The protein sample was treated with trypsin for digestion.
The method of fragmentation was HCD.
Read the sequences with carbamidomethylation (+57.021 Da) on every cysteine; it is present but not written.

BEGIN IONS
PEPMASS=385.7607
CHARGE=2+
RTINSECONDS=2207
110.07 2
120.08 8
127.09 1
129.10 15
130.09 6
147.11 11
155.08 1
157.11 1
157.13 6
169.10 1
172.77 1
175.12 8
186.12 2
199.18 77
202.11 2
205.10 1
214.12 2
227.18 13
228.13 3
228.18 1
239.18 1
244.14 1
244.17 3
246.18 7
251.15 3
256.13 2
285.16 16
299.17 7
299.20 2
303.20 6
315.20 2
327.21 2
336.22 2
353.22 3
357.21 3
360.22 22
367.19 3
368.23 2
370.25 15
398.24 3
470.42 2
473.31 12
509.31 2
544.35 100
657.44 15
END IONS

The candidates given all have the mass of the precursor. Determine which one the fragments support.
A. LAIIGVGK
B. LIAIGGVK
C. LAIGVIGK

B, sequence LIAIGGVK. The counts of b and y ions that match are 5 for A, 8 for B and 3 for C.

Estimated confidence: 99%
Assigned peaks:
- 129.10: y1-H2O
- 130.09: y1-NH3
- 147.11: y1
- 199.18: a2
- 214.12: int(GGV)
- 227.18: b2
- 228.13: int(IGG)
- 246.18: y2
- 299.17: int(AIGG)
- 303.20: y3
- 360.22: y4
- 473.31: y5
- 544.35: y6
- 657.44: y7